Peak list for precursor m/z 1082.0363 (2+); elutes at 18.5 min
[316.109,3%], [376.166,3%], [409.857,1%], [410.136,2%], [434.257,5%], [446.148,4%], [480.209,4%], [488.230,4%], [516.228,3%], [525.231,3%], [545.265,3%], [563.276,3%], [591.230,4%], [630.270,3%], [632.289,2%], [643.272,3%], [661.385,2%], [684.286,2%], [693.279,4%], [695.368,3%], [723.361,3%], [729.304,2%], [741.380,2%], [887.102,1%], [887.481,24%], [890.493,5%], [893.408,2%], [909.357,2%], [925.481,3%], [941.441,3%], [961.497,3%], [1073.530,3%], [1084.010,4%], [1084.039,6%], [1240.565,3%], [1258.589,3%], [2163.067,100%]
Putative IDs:
#1 EGESLGSSSESLLPENISTVK (strong)
Mods: none | Elemental formula: C90H151N23O38 | Precursor mass error: -0.5 ppm | Share of listed intensity explained: 62% | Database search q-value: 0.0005 | Taxon: Saccharomyces cerevisiae | Neutral mass: 2162.058 Da | Order not fixed by the main ion series: E1-E3, S4-L5, G6-L13, P14-E15, N16-I17, S18-K21
Ion assignments: {"b3": 316.11, "y4": 434.26, "a5": 488.23, "b5": 516.23, "y6": 661.39, "b8-H2O": 729.30, "y8": 887.48, "prec": 2163.07}

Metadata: The sample analysed here came from Saccharomyces cerevisiae. Conditions of this sample: strain: BY4741; material: isolated vacuoles; genotype: wild type; time: stationary phase. Peptides were generated by digestion with trypsin. Acquired on timsTOF Pro.